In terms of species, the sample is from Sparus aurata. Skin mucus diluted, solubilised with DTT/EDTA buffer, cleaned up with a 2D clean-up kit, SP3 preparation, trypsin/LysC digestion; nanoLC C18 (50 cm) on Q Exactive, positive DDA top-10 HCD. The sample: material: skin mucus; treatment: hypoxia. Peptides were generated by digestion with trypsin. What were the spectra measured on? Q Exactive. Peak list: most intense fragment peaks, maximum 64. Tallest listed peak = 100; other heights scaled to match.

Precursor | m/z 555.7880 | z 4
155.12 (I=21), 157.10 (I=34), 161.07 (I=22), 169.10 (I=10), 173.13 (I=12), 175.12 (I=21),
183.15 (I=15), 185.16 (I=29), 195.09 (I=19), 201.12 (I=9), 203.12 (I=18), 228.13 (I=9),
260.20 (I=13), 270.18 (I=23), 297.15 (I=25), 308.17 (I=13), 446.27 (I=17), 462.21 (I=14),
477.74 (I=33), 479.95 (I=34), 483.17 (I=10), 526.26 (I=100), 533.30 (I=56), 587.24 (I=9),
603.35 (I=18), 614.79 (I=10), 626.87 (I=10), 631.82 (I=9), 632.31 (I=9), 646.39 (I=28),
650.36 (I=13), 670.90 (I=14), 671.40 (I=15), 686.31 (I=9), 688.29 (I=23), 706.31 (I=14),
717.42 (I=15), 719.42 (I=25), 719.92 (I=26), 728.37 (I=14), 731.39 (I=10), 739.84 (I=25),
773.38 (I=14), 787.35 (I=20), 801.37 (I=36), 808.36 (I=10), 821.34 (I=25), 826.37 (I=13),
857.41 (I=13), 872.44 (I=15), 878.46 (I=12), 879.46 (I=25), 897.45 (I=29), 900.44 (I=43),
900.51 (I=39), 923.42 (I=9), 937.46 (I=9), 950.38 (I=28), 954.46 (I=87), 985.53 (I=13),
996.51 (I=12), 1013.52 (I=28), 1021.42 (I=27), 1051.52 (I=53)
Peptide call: GVLVGEREDTLPPEYRFDK (strong, 90%)
Elemental formula: C99H154N26O32
Theoretical neutral mass: 2219.1222 Da
Precursor error: +0.3 ppm
Intensity explained: 26%
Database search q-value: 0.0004
Organism: Sparus aurata
Residues whose order the peaks leave open: G1-V2, V4-L11, Y15-K19
Ions assigned:
155.12 (I=21) <?>, 157.10 (I=34) <b2>, 161.07 (I=22) <?>, 169.10 (I=10) <?>, 173.13 (I=12) <?>, 175.12 (I=21) <?>,
183.15 (I=15) <?>, 185.16 (I=29) <?>, 195.09 (I=19) <?>, 201.12 (I=9) <?>, 203.12 (I=18) <?>, 228.13 (I=9) <?>,
260.20 (I=13) <?>, 270.18 (I=23) <b3>, 297.15 (I=25) <?>, 308.17 (I=13) <?>, 446.27 (I=17) <?>, 462.21 (I=14) <?>,
477.74 (I=33) <y7²⁺>, 479.95 (I=34) <?>, 483.17 (I=10) <?>, 526.26 (I=100) <y8²⁺>, 533.30 (I=56) <?>, 587.24 (I=9) <?>,
603.35 (I=18) <?>, 614.79 (I=10) <?>, 626.87 (I=10) <?>, 631.82 (I=9) <?>, 632.31 (I=9) <?>, 646.39 (I=28) <?>,
650.36 (I=13) <?>, 670.90 (I=14) <?>, 671.40 (I=15) <?>, 686.31 (I=9) <?>, 688.29 (I=23) <?>, 706.31 (I=14) <?>,
717.42 (I=15) <?>, 719.42 (I=25) <?>, 719.92 (I=26) <?>, 728.37 (I=14) <y5>, 731.39 (I=10) <?>, 739.84 (I=25) <?>,
773.38 (I=14) <?>, 787.35 (I=20) <?>, 801.37 (I=36) <?>, 808.36 (I=10) <internal PEYRFD>, 821.34 (I=25) <?>, 826.37 (I=13) <?>,
857.41 (I=13) <y6>, 872.44 (I=15) <?>, 878.46 (I=12) <?>, 879.46 (I=25) <?>, 897.45 (I=29) <?>, 900.44 (I=43) <?>,
900.51 (I=39) <?>, 923.42 (I=9) <?>, 937.46 (I=9) <?>, 950.38 (I=28) <?>, 954.46 (I=87) <y7>, 985.53 (I=13) <?>,
996.51 (I=12) <?>, 1013.52 (I=28) <?>, 1021.42 (I=27) <?>, 1051.52 (I=53) <y8>
Likely interfering peptide: DRFSAEDEALSSIAR, 3+, precursor 556.27. Ions: 175.12: y1 | 446.27: y4 | 533.30: y5 | 646.39: y6 | 706.31: b6 | 717.42: y7 | 821.34: b7 | 950.38: b8 | 1021.42: b9